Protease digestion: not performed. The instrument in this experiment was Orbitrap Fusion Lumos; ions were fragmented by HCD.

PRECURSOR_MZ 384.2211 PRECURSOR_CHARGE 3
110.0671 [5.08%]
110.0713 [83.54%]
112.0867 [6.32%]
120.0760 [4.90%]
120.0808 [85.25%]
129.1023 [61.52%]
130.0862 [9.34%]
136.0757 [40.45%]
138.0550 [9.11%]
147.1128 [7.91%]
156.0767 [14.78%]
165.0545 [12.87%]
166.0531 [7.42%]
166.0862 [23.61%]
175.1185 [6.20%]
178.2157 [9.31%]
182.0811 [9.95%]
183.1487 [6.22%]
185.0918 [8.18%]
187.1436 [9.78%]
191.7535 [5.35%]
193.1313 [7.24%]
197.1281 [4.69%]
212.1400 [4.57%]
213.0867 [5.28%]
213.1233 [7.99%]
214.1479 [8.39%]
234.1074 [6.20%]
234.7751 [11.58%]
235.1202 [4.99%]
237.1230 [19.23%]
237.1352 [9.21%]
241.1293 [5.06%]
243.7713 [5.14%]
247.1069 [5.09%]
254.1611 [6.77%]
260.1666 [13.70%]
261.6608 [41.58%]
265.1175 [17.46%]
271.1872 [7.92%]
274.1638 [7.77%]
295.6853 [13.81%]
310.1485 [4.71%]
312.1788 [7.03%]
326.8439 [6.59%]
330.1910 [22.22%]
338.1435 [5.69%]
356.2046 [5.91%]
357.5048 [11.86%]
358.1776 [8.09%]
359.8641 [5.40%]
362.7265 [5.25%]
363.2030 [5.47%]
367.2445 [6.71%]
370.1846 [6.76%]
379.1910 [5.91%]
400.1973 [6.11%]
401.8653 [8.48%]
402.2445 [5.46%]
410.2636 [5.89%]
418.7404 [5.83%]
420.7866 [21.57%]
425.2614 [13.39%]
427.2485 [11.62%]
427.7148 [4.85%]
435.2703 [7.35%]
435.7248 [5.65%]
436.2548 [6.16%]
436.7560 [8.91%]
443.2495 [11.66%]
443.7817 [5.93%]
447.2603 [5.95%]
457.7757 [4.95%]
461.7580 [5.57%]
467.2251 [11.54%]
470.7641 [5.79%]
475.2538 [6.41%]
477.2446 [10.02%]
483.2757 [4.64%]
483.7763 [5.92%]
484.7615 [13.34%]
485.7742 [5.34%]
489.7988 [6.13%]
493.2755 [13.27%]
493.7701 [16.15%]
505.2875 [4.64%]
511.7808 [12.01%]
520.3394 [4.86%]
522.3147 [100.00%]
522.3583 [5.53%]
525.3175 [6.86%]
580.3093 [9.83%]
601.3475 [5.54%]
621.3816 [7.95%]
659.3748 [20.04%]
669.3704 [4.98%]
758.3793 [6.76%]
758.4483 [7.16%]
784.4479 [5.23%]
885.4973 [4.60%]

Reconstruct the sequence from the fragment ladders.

The uncharged mass of the precursor at m/z 384.2211 (3+) is 1149.641 Da.

The y ladder begins at 19.018 (water plus a proton) and is read from the C-terminus:
y1 156.0767: +137.0589 = H
y2 312.1788: +156.1021 = R
y3 425.2614: +113.0826 = L/I
y4 522.3147: +97.0533 = P
y5 659.3748: +137.0601 = H
y6 758.4483: +99.0735 = V
What remains between the final y ion and the whole peptide (MH+)? 392.20 = a gap, left open

Together the steps give {392.20}VHPLRH, with each open stretch written as its mass. Read L as L or I.

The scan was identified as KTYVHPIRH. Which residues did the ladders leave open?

- KTY: calculated 392.206, observed 392.20
The whole peptide comes to 1149.641 Da, against 1149.641 measured.

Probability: 99%
Interpreted peaks: {"y(1)": 156.0767, "y(2)": 312.1788, "y(3)": 425.2614, "y(4)": 522.3147, "y(4)++": 261.6608, "y(5)": 659.3748, "y(5)++": 330.1910, "y(6)": 758.4483, "y(8)++": 511.7808, "y(4)-NH3": 505.2875, "b(2)-H2O": 212.1400, "b(2)-NH3": 213.1233, "b(4)-NH3": 475.2538, "internal-PIR": 367.2445, "internal-YVH": 400.1973, "imm H": 110.0713, "imm R-NH3": 112.0867, "imm Y": 136.0757}